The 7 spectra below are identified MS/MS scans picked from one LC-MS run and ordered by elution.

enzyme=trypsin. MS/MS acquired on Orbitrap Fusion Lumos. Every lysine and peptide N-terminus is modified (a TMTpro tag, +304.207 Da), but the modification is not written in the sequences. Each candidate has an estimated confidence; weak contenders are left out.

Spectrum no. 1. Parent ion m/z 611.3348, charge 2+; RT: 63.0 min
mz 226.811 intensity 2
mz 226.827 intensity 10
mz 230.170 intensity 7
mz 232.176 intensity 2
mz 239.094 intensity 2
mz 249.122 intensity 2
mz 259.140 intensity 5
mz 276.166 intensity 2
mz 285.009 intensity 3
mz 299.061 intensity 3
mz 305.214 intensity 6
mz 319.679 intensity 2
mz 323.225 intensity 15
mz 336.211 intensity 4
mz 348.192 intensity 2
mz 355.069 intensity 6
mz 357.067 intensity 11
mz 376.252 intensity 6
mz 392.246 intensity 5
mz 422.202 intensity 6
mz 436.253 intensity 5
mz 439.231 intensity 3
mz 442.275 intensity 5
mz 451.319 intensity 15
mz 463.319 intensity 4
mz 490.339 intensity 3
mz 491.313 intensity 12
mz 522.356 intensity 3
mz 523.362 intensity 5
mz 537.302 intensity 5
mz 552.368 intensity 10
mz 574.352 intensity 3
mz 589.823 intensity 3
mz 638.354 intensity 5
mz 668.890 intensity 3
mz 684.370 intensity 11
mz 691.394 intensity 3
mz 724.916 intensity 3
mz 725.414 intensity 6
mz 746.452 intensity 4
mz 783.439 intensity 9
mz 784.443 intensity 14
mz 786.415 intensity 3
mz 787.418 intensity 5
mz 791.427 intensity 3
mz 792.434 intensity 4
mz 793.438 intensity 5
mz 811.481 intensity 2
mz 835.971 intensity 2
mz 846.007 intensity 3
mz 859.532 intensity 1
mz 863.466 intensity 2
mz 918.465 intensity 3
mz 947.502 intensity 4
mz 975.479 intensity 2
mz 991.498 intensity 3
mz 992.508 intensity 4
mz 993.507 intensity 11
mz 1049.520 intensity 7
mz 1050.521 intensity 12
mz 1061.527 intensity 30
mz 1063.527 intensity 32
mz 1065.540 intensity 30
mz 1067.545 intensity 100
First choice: MTFVYTR
Posterior probability: 0.90
Alternative assignments: nothing close
Precursor mass error: +0.2 ppm
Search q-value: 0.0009
Labelled peaks:
ion	m/z
y2	276.17
y3	439.23
y6	786.42
b1	436.25
b2	537.30
b3	684.37
b4	783.44
y2-NH3	259.14
y3-NH3	422.20
whole tag	305.21

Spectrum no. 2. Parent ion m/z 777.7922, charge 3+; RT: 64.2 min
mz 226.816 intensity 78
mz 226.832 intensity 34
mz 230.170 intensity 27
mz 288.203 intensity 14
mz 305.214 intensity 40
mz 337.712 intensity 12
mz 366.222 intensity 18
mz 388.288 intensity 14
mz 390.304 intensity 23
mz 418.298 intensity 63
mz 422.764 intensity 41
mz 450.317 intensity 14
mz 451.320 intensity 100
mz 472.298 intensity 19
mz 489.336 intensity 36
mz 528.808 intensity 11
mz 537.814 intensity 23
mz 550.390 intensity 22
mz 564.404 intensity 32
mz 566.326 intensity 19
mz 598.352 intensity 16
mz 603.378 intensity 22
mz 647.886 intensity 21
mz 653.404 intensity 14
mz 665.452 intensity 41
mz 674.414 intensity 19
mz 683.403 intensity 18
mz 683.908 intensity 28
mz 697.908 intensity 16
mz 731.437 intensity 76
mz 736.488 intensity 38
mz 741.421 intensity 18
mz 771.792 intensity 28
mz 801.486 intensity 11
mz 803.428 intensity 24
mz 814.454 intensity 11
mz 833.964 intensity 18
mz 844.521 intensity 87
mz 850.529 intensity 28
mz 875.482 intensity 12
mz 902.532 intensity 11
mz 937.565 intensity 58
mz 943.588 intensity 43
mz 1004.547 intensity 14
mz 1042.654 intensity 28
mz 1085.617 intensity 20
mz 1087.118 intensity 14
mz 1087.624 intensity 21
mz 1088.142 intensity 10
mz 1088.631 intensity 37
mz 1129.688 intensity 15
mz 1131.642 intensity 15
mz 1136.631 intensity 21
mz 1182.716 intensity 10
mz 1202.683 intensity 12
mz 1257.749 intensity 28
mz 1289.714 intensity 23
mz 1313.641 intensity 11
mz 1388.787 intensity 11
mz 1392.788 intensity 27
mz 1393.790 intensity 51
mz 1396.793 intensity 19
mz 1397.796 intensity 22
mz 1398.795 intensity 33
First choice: LANAGIVVSAGHSNATLK
Posterior probability: 0.99
Alternative assignments: nothing close
Precursor mass error: -0.8 ppm
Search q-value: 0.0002
Labelled peaks:
ion	m/z
y1	451.32
y2	564.40
y3	665.45
y4	736.49
y5	850.53
y6	937.57
y7++	537.81
y8	1131.64
y8++	566.33
y9	1202.68
y10	1289.71
y11	1388.79
b1	418.30
b2	489.34
b3	603.38
b4	674.41
b5	731.44
b6	844.52
b7	943.59
b8	1042.65
b9	1129.69
b11	1257.75
b12++	697.91
b13++	741.42
b15++	833.96
y7-H2O++	528.81
b10-H2O	1182.72
b16-H2O++	875.48
a1	390.30
precursor-H2O+++	771.79
whole tag	305.21

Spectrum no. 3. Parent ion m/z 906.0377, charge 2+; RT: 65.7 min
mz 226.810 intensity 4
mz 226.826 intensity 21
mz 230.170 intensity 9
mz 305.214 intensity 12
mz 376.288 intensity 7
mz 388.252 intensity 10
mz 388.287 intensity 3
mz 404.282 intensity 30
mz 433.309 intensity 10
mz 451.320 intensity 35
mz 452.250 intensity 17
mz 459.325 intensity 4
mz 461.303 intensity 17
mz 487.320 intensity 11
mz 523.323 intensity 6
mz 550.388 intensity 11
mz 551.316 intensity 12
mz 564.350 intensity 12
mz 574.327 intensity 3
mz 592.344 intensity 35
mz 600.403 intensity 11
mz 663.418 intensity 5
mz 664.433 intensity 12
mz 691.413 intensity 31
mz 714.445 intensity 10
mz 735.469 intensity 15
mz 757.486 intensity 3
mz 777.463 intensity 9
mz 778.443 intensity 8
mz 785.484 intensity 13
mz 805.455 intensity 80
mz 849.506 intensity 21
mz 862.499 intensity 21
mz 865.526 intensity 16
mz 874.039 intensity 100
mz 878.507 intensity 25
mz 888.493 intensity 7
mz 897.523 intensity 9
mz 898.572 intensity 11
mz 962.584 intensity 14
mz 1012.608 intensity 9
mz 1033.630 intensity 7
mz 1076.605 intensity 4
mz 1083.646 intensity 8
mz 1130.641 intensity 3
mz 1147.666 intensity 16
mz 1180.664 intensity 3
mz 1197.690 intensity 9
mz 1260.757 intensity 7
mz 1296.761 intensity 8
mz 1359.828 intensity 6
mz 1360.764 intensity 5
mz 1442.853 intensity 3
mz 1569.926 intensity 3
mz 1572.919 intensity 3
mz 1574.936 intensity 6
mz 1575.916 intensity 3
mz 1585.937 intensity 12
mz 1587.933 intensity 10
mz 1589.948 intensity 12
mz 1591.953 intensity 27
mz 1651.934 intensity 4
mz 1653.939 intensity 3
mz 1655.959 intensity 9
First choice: M(ox)VINALNANVK
Posterior probability: 0.99
Alternative assignments: nothing close
Precursor mass error: -1.3 ppm
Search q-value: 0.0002
Labelled peaks:
ion	m/z
y1	451.32
y2	550.39
y3	664.43
y4	735.47
y5	849.51
y7	1033.63
y9	1260.76
y10	1359.83
b1	452.25
b2	551.32
b4	778.44
b7	1076.61
b10	1360.76
y1-H2O	433.31
b2-CH4SO	487.32
b3-CH4SO	600.40
b4-CH4SO	714.45
b5-CH4SO	785.48
b6-CH4SO	898.57
b7-CH4SO	1012.61
b8-CH4SO	1083.65
b9-CH4SO	1197.69
b10-CH4SO	1296.76
a2	523.32
precursor-CH4SO++	874.04
precursor-NH3++	897.52
whole tag	305.21

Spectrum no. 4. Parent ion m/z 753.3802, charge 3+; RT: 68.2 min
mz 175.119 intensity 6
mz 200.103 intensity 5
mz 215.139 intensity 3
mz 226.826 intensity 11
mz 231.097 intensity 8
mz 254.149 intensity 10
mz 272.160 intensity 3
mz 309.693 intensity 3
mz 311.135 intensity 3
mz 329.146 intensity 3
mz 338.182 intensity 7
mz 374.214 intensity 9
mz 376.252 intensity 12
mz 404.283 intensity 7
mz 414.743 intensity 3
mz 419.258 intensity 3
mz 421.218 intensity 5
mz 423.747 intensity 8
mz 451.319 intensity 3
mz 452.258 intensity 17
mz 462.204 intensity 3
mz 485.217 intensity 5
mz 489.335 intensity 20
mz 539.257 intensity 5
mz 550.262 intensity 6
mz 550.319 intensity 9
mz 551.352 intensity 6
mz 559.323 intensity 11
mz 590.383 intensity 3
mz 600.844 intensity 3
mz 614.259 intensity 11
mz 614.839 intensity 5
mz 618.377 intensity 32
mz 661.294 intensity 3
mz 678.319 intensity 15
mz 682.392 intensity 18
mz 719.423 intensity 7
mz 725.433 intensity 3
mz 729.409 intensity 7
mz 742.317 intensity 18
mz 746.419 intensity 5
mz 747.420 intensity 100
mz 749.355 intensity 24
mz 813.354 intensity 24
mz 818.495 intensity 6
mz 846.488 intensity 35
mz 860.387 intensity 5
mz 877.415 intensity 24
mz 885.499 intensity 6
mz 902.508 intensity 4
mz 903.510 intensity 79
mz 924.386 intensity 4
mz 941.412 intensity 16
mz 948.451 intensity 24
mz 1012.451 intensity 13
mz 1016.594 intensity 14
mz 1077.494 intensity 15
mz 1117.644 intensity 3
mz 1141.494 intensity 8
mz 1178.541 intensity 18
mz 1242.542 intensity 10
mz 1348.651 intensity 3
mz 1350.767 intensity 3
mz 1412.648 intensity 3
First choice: ALEEVGLTEAQAQEM(ox)YR
Posterior probability: 0.99
Alternative assignments: nothing close
Precursor mass error: -1.5 ppm
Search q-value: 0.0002
Labelled peaks:
ion	m/z
y1	175.12
y2	338.18
y3	485.22
y4	614.26
y5	742.32
y6	813.35
y7	941.41
y8	1012.45
y9	1141.49
y10	1242.54
y11++	678.32
y12	1412.65
b1	376.25
b2	489.34
b3	618.38
b4	747.42
b5	846.49
b6	903.51
b7	1016.59
b8	1117.64
y3-CH4SO	421.22
y4-CH4SO	550.26
y6-CH4SO	749.36
y7-CH4SO	877.42
y7-NH3	924.39
y7-H2O++	462.20
y8-CH4SO	948.45
y9-CH4SO	1077.49
y10-CH4SO	1178.54
y12-CH4SO	1348.65
b4-H2O	729.41
b6-H2O	885.50
a3	590.38
a4	719.42
a5	818.50
int. AQ	200.10
int. LT	215.14
int. TE	231.10
int. GLT-H2O	254.15
int. GLT	272.16
int. EAQ-H2O	311.14
int. EAQ	329.15

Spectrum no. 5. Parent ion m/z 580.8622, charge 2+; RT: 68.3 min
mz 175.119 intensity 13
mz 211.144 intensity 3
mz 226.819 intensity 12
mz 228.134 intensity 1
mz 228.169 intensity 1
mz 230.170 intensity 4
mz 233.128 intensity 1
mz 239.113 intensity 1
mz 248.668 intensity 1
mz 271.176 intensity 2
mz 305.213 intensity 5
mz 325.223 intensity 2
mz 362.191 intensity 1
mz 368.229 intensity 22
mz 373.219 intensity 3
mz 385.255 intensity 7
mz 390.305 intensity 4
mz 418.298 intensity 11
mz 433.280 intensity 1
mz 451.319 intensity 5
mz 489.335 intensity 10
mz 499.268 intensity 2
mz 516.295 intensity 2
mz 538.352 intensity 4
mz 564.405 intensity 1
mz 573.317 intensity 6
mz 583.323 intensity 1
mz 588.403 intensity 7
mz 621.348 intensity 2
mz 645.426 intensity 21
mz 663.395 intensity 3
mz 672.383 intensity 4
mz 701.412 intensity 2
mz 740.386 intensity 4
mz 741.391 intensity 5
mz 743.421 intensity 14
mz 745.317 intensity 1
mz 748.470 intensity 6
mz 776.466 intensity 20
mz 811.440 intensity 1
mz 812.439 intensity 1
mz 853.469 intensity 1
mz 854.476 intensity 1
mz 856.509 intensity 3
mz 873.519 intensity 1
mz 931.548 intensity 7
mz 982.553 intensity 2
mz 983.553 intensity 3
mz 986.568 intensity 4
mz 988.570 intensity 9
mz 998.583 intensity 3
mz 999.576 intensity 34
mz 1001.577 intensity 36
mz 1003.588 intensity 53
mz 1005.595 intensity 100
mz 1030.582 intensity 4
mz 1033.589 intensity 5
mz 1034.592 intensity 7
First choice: LAVGMPIR
Posterior probability: 0.99
Alternative assignments: nothing close
Precursor mass error: +2.3 ppm
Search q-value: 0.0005
Labelled peaks:
ion	m/z
y1	175.12
y3	385.26
y4	516.30
y5	573.32
y6	672.38
y7	743.42
b1	418.30
b2	489.34
b3	588.40
b4	645.43
b5	776.47
b6	873.52
y2-NH3	271.18
y3-NH3	368.23
y4-NH3	499.27
a1	390.31
a5	748.47
int. AVG	228.13
whole tag	305.21

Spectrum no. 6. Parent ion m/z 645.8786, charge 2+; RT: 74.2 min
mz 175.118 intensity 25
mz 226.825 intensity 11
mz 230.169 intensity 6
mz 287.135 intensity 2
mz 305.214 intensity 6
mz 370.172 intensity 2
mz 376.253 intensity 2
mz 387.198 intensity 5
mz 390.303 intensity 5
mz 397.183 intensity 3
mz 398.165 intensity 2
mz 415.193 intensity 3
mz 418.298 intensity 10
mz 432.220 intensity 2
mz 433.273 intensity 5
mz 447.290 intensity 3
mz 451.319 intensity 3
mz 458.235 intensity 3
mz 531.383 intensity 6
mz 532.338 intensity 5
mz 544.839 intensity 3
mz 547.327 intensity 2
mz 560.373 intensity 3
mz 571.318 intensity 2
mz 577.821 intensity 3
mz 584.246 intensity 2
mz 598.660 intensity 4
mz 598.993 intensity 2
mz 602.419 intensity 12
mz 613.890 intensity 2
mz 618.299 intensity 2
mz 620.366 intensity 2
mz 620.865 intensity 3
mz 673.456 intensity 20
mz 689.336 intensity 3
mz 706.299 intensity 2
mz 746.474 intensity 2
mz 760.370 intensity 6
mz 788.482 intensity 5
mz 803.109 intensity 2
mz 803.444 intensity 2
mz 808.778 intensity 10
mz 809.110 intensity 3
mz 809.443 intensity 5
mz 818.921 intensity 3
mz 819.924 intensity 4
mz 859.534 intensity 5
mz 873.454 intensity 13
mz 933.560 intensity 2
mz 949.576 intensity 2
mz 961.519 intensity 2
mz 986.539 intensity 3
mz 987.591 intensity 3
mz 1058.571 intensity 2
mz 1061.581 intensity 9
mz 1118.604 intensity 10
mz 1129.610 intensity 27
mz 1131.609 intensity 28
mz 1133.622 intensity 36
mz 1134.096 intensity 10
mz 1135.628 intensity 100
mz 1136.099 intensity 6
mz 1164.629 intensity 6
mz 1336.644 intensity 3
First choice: LLAAWQER
Posterior probability: 0.99
Alternative assignments: nothing close
Precursor mass error: +0.8 ppm
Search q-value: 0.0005
Labelled peaks:
ion	m/z
y1	175.12
y3	432.22
y4	618.30
y5	689.34
y6	760.37
y7	873.45
b1	418.30
b2	531.38
b3	602.42
b4	673.46
b5	859.53
b6	987.59
y2-NH3	287.14
y3-NH3	415.19
a1	390.30
whole tag	305.21

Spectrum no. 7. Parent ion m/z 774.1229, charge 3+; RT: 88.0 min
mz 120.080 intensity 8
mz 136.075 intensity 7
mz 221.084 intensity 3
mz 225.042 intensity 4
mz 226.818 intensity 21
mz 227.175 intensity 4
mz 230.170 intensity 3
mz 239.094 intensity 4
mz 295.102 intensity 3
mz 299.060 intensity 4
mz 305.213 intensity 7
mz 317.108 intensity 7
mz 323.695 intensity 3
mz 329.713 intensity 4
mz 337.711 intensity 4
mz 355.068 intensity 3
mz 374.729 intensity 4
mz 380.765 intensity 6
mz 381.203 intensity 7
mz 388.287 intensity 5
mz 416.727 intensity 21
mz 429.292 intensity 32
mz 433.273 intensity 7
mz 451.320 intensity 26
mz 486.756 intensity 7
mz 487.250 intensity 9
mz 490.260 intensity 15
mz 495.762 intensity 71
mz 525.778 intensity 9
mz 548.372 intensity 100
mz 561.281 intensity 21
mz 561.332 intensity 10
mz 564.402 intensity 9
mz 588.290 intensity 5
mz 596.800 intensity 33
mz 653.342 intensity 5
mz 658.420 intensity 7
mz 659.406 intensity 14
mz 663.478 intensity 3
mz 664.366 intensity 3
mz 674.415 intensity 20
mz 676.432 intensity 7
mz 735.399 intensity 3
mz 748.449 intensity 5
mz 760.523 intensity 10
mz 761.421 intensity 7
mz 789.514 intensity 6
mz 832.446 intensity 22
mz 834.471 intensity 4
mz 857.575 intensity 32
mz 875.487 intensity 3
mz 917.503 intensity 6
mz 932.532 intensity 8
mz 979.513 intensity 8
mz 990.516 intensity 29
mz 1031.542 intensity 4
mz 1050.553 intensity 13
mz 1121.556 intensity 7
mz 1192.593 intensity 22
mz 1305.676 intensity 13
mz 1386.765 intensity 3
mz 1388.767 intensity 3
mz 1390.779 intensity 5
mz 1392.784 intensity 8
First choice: QQLSNDMALILLQPK
Posterior probability: 0.99
Alternative assignments: nothing close
Precursor mass error: -0.5 ppm
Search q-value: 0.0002
Labelled peaks:
ion	m/z
y1	451.32
y2	548.37
y3	676.43
y4	789.51
b1	433.27
b2	561.33
b3	674.42
b5	875.49
b6	990.52
b7	1121.56
b8	1192.59
b9	1305.68
y3-H2O	658.42
y3-NH3	659.41
int. SND	317.11
whole tag	305.21
Another precursor seems to contribute: NQVDAFALTSLPPVIK, charge 3, m/z 774.46; its peaks: y2 564.40, y4 760.52, b5 832.45, y5 857.58, b6 979.51, b7 1050.55